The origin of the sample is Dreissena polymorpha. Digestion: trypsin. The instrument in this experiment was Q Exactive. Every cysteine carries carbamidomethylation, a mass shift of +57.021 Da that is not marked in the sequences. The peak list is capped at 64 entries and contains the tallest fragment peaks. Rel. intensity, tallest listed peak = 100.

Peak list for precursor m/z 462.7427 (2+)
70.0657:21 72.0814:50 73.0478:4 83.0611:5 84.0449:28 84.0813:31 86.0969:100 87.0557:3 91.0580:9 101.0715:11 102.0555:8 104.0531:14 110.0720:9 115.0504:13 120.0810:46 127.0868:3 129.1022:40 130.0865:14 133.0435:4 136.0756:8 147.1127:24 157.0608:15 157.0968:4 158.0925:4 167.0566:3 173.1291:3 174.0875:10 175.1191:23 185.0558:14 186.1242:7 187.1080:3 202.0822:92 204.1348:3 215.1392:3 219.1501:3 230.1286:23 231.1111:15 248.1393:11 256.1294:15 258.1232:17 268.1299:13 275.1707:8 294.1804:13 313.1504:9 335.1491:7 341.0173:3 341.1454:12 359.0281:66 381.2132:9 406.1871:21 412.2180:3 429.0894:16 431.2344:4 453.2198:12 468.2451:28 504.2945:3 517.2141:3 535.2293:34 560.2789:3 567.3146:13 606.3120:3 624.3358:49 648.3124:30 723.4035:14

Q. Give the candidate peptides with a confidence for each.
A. SNVGVSSFK, firm

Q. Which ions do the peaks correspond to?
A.
- 72.0814: imm(V)
- 84.0813: imm(K-NH3)
- 87.0557: imm(N)
- 120.0810: imm(F)
- 129.1022: y1-H2O+
- 130.0865: y1-NH3+
- 147.1127: y1+
- 174.0875: a2+
- 185.0558: b2-NH3+
- 202.0822: b2+
- 294.1804: y2+
- 341.1454: b4-NH3+
- 381.2132: y3+
- 468.2451: y4+
- 567.3146: y5+
- 624.3358: y6+
- 723.4035: y7+

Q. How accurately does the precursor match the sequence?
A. That is an error of -0.4 ppm, since the calculated m/z is 462.7429.

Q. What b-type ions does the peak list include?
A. b2.

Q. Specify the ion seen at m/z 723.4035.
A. mz=723.4035; ion=y7+; description=the last 7 residues (VGVSSFK), charge 1+

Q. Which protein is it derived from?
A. Uncharacterized protein (DPMN_059917, A0A9D4HH28), residues 138 to 146.